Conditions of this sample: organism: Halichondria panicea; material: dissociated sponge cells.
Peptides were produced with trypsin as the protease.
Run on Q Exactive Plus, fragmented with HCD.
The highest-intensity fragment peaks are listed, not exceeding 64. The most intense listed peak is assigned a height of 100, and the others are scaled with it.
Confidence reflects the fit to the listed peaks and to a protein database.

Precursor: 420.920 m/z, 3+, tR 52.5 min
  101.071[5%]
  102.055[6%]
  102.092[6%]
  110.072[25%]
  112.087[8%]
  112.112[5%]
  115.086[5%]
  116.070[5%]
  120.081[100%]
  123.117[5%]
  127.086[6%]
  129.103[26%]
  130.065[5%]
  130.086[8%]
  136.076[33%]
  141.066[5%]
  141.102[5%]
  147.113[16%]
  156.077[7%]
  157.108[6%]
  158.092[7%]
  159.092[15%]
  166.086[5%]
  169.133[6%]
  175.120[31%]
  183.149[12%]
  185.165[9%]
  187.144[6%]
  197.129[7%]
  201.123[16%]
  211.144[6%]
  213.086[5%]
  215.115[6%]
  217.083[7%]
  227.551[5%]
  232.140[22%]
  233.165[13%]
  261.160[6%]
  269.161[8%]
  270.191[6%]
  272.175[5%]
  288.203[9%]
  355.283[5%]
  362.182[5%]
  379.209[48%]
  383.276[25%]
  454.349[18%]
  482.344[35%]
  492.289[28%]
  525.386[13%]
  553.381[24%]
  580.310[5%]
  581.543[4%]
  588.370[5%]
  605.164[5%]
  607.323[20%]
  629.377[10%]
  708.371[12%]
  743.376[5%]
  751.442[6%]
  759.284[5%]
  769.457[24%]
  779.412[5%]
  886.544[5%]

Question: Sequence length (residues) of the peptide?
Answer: 11 residues in total.

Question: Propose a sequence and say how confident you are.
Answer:
1. RILVATN[+0.9840]LFGR [0.99]

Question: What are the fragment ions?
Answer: imm(R-NH3) = 112.087, imm(F) = 120.081, b2-NH3++ = 127.086, y1-H2O+ = 157.108, y1-NH3+ = 158.092, y1+ = 175.120, y2-NH3+ = 215.115, int(TN[+0.9840]) = 217.083, y2+ = 232.140, b4-NH3++ = 233.165, int(LF) = 261.160, b2+ = 270.191, a3+ = 355.283, y3-NH3+ = 362.182, y3+ = 379.209, b3+ = 383.276, a4+ = 454.349, b4+ = 482.344, y4+ = 492.289, a5+ = 525.386, b5+ = 553.381, y5+ = 607.323, y6+ = 708.371, b7-H2O+ = 751.442, b7+ = 769.457, y7+ = 779.412

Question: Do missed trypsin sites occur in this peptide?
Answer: Yes, 1: after R1.